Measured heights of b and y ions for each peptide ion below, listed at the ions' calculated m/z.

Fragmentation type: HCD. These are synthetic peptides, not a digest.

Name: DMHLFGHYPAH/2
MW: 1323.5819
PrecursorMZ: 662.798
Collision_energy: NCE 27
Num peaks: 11
156.0768 100 y1
227.1139 5 y2
324.1666 16 y3
384.1336 9 b3
497.2177 4 b4
539.7645 16 y9^2
605.2847 14 y10^2
828.3787 12 y7
941.4628 9 y8
1001.4298 12 b8
1169.5197 10 b10

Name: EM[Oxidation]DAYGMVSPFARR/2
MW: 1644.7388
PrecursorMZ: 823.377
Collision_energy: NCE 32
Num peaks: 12
175.1190 21 y1
392.1122 3 b3
482.2633 3 y8^2
510.7740 4 y9^2
592.3057 5 y10^2
627.8242 100 y11^2
646.3784 4 y5
685.3377 9 y12^2
733.4104 6 y6
758.8554 7 y13^2
1020.5408 10 y9
1183.6041 3 y10

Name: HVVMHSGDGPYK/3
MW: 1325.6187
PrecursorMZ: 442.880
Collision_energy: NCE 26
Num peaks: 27
147.1128 52 y1
237.1346 56 b2
302.6548 64 b5^2
310.1761 9 y2
336.2030 28 b3
346.1709 23 b6^2
362.1690 2 y7^2
374.6816 6 b7^2
407.2289 6 y3
430.6985 31 y8^2
432.1951 42 b8^2
460.7058 100 b9^2
464.2504 48 y4
467.2435 70 b4
496.2187 10 y9^2
509.2322 45 b10^2
545.7529 28 y10^2
579.2773 9 y5
590.7639 16 b11^2
595.2872 30 y11^2
604.3024 8 b5
636.2988 38 y6
723.3308 91 y7
860.3897 11 y8
863.3829 2 b8
920.4043 10 b9
991.4302 4 y9